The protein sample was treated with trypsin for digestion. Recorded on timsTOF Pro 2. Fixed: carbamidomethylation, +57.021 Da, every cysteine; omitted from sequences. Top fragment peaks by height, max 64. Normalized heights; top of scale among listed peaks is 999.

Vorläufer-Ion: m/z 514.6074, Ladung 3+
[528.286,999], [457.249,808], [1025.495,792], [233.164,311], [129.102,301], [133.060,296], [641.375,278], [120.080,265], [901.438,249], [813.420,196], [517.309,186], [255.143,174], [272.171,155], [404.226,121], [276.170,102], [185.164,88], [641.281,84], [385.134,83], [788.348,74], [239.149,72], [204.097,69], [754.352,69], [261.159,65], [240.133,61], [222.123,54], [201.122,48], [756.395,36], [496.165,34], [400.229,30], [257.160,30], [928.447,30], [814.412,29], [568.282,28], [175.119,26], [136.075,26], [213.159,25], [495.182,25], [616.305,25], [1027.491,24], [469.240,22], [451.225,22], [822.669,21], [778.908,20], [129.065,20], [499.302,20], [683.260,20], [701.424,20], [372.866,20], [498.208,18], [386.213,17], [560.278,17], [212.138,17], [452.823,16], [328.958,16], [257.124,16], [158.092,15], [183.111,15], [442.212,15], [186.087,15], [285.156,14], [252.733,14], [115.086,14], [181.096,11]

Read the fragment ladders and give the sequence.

The precursor is at m/z 514.6074, its charge is 3+, and its neutral mass is 1540.800 Da.

Reading the y ions from the C-terminus, with water plus a proton (19.018) as the start:
y1 175.119: +156.101 = R
y2 272.171: +97.052 = P
y3 400.229: +128.058 = Q
y4 457.249: +57.020 = G
y5 528.286: +71.037 = A
y6 641.375: +113.089 = L/I
y7 756.395: +115.020 = D
y8 813.420: +57.025 = G
y9 928.447: +115.027 = D
y10 1025.495: +97.048 = P
Step from the final y ion to the whole peptide (MH+): 516.31 = an unresolved gap

Reading the b ions from the N-terminus, with a proton (1.007) as the start:
b2 261.159: +260.152 = tentatively F + L/I, order unknown
b4 517.309: +256.150 = tentatively K + Q, order unknown
b? 901.438: +384.129 = an unresolved gap

From these steps alone: [260.152 Da][256.150 Da]PDGDLAGQPR. I and L are not distinguished.

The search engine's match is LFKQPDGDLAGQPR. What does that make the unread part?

- LF: calculated 260.152, observed 260.152
- KQ: calculated 256.154, observed 256.150
Whole peptide: calculated 1540.800 Da, measured 1540.800.

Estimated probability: 0.99
Interpreted peaks: 175.119 y1, 272.171 y2, 400.229 y3, 457.249 y4, 528.286 y5, 641.375 y6, 756.395 y7, 813.420 y8, 928.447 y9, 1025.495 y10, 261.159 b2, 517.309 b4, 901.438 b8, 451.225 b8^2, 158.092 y1-17, 255.143 y2-17, 568.282 y11-18^2, 499.302 b4-18, 442.212 b8-18^2, 233.164 a2, 129.065 int(AG), 186.087 int(GQ), 257.124 int(AGQ), 257.160 int(KQ), 276.170 int(FK), 385.134 int(PDGD), 404.226 int(FKQ), 469.240 int(KQPD), 120.080 imm F